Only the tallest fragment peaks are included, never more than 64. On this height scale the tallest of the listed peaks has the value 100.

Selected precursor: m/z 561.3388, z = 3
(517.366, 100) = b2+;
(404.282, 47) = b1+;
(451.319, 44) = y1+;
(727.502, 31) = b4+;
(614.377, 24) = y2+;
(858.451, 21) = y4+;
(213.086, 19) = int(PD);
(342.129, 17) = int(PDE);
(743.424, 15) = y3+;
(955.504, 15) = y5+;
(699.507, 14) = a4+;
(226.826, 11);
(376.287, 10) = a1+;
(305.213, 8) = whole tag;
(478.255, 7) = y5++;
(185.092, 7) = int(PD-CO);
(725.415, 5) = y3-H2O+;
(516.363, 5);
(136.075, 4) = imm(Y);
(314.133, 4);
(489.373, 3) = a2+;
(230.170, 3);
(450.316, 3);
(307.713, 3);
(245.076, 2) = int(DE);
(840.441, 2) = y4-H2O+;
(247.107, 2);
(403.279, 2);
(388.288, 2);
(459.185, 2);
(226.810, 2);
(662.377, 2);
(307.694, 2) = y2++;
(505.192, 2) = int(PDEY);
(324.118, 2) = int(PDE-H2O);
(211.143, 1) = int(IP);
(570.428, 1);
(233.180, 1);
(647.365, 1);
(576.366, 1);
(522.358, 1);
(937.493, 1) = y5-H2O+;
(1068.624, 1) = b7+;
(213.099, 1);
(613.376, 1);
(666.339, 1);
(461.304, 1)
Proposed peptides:
* (+304.21)-VIPLPDEYK(+304.21), firm
Modified residues: a TMTpro tag on the N-terminus and a TMTpro tag on K9 | Molecular formula: C67[13C]14H130N12[15N]4O21 | Monoisotopic mass: 1680.9948 Da | Cleavages seen: 7 of 8 | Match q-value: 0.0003 | Order taken from the database: P3-L4

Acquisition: Digestion was done with trypsin. The instrument was Orbitrap Fusion Lumos.